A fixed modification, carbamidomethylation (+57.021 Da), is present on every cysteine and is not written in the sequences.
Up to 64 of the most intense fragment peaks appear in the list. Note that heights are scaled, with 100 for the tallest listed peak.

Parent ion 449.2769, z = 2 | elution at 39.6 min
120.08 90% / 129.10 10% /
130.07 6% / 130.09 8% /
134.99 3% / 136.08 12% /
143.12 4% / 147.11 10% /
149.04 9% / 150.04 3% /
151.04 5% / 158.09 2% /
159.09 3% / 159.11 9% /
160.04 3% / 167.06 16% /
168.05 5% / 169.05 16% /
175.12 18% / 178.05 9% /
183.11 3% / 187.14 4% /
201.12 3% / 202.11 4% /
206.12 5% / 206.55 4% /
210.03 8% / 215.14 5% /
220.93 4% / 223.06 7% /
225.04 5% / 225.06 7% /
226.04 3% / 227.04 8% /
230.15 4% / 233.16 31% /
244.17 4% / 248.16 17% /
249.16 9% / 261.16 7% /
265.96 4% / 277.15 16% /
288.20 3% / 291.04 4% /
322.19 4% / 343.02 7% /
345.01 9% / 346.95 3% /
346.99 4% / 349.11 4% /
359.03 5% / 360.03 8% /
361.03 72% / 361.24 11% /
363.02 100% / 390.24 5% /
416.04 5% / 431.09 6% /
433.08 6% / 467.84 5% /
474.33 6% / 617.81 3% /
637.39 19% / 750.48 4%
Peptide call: FLYIITK (about even); else FLYLLTK (about even)
Annotated peaks, assuming the first: 120.08 Imm-F, 129.10 y1-H2O+, 130.09 y1-NH3+, 136.08 Imm-Y, 147.11 y1+, 230.15 y2-H2O+, 233.16 a2+, 248.16 y2+, 261.16 b2+, 361.24 y3+, 390.24 int(LYI), 474.33 y4+, 637.39 y5+, 750.48 y6+

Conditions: The material is from Homo sapiens. Conditions of this sample: material: oocyte (single cell); time: germinal vesicle stage; treatment: none (immature). The protease here was trypsin. Recorded with HCD fragmentation (instrument: Q Exactive HF).